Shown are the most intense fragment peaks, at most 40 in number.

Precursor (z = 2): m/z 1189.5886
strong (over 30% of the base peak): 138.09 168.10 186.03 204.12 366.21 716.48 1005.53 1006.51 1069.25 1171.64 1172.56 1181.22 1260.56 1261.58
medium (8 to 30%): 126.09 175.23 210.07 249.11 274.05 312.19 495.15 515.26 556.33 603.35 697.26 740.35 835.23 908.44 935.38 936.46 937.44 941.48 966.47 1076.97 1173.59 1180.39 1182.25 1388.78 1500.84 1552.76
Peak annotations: {"y1 +R": 175.23, "y2 +H": 312.19, "y5 +SGF": 603.35, "y6 +H": 740.35, "y8 +PA": 908.44, "y9 +P": 1005.53, "y12 +APS": 1260.56, "y13 +Q": 1388.78, "y20 2+": 1069.25, "b5": 556.33, "b11-H2O": 1171.64, "b11-NH3 or y11-NH3": 1172.56, "prec-H2O 2+": 1180.39, "y9 isotope": 1006.51, "y12 isotope": 1261.58}
Peptide: IQGQELSAYQAPSPPAHSGFHR
How sure: very likely
Elemental formula: C105H156N32O32; Mass error: +2.7 ppm; Bond coverage: 10 of 21; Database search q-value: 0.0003; Precursor neutral mass: 2377.163 Da

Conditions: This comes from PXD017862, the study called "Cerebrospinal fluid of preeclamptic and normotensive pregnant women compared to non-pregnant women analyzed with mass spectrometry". The sample was sourced from Homo sapiens. Recorded for this sample: material: cerebrospinal fluid. The digest was prepared with trypsin. Fragmentation was carried out by HCD, with Orbitrap Fusion Lumos as the instrument. The fragment scans are low resolution (about ±0.5 m/z).